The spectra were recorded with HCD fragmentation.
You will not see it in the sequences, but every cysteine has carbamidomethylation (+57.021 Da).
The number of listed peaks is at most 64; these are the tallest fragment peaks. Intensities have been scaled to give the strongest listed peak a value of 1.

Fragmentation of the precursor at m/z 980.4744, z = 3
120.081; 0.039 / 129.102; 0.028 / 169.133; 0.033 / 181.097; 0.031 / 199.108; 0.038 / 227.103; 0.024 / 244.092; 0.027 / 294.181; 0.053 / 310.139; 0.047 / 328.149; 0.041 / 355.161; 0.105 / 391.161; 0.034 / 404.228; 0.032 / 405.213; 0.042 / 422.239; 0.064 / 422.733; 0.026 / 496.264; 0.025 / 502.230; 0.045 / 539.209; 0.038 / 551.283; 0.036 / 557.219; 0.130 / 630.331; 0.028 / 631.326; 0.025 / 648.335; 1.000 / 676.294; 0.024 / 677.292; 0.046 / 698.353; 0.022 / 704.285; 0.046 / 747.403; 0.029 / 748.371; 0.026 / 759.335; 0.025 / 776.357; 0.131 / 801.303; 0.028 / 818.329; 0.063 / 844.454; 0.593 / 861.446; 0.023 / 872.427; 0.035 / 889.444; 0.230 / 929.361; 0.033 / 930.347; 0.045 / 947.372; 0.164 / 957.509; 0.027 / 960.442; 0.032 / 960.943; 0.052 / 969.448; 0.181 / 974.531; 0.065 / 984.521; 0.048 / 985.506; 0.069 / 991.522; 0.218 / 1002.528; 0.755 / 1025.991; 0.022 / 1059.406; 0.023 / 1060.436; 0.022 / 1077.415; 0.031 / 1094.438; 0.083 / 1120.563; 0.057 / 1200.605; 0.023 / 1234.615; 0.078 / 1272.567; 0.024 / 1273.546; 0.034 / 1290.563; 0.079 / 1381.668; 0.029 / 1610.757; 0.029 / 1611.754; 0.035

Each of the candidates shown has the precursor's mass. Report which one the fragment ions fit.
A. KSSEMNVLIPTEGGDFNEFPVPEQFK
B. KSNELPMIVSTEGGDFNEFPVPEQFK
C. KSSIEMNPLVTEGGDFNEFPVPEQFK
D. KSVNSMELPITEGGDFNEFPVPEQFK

Answer: A, KSSEMNVLIPTEGGDFNEFPVPEQFK. The counts of b and y ions that match are 19 for A, 13 for B, 13 for C and 16 for D.

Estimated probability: 0.99
Fragment matches:
m/z 294.181: y2
m/z 422.239: y3
m/z 551.283: y4
m/z 648.335: y5
m/z 747.403: y6
m/z 844.454: y7
m/z 422.733: y7++
m/z 991.522: y8
m/z 496.264: y8++
m/z 1120.563: y9
m/z 1234.615: y10
m/z 1381.668: y11
m/z 1610.757: y14
m/z 969.448: y17++
m/z 1025.991: y18++
m/z 677.292: b6
m/z 776.357: b7
m/z 889.444: b8
m/z 1002.528: b9
m/z 129.102: y1-H2O
m/z 404.228: y3-H2O
m/z 405.213: y3-NH3
m/z 960.442: y17-H2O++
m/z 960.943: y17-NH3++
m/z 199.108: b2-NH3
m/z 759.335: b7-NH3
m/z 984.521: b9-H2O
m/z 985.506: b9-NH3
m/z 861.446: a8
m/z 974.531: a9
m/z 227.103: int(PE)
m/z 244.092: int(NE)
m/z 310.139: int(PTE-H2O)
m/z 328.149: int(PTE)
m/z 355.161: int(PEQ)
m/z 391.161: int(FNE)
m/z 502.230: int(PEQF)
m/z 557.219: int(PTEGGD)
m/z 698.353: int(PVPEQF)
m/z 120.081: immonium F
m/z 1611.754: y14 iso1